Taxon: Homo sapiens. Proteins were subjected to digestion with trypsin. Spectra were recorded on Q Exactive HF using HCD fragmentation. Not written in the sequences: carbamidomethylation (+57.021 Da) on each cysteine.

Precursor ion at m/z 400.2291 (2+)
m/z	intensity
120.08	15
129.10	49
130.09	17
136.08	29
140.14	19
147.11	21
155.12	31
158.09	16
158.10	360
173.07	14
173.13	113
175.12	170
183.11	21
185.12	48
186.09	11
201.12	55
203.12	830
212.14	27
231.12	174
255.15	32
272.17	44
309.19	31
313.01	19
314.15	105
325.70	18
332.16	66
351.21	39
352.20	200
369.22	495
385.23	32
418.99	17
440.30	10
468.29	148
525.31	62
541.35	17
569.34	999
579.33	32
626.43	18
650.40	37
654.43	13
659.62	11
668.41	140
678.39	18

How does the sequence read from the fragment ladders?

Precursor (2+) at m/z 400.2291: neutral mass 798.444 Da.

y ions, from the C-terminus, starting at water plus a proton (19.018):
y1 175.12: +156.10 = R
y2 272.17: +97.05 = P
y3 369.22: +97.05 = P
y4 468.29: +99.07 = V
y5 569.34: +101.05 = T
y6 668.41: +99.07 = V
Spacing between the final y ion and MH+: 131.04 = M

b-ion ladder, read starting at the N-terminus, from a single proton (1.007):
b2 231.12: +230.11 = a gap that fits M + V (order open)
b3 332.16: +101.04 = T

The sequence assigned to this spectrum is MVTVPPR, and its computed mass is 798.442 Da.

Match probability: 99%
What each peak is: {"158.09": "y1-NH3", "173.13": "internal VT-CO", "175.12": "y1", "183.11": "internal VT-H2O", "201.12": "internal VT", "203.12": "a2", "231.12": "b2", "255.15": "y2-NH3", "272.17": "y2", "314.15": "b3-H2O", "325.70": "y6-H2O^2+", "332.16": "b3", "351.21": "y3-H2O", "352.20": "y3-NH3", "369.22": "y3", "468.29": "y4", "569.34": "y5", "650.40": "y6-H2O", "668.41": "y6"}